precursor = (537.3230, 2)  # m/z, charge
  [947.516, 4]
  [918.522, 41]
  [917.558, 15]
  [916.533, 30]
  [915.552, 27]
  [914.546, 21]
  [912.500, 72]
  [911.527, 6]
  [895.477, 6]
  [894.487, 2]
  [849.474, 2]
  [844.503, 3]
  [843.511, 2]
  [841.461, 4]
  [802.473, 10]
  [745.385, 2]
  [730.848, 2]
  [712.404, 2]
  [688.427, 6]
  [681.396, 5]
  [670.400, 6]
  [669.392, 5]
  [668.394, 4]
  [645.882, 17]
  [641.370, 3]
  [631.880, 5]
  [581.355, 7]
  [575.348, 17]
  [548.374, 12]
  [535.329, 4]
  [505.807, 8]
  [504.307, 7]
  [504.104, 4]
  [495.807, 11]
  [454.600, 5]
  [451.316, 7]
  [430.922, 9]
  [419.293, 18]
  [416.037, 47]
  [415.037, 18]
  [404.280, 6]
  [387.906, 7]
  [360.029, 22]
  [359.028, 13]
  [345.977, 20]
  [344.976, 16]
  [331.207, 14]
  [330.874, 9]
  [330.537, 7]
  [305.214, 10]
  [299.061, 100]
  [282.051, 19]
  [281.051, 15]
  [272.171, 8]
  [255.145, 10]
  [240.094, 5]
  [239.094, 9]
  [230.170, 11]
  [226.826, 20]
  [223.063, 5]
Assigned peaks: y2 at 272.171, y6 at 641.370, y7 at 712.404, b3 at 504.307, b4 at 575.348, b5 at 688.427, b6 at 802.473, y2-17 at 255.145, cleaved tag at 305.214
Best candidate: (+304.21)-GAAALNPR
Conf.: 0.90
Other contenders: nothing close
PTMs: a TMTpro tag on the N-terminus | Elemental formula: C40[13C]7H81N13[15N]2O13 | Monoisotopic mass: 1072.6314 Da | Precursor error: +0.1 ppm | Share of listed intensity explained: 9% | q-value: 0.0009 | Residues the ladder does not order: P7-R8

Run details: The proteins had been digested by trypsin. Analysis was carried out on Orbitrap Fusion Lumos.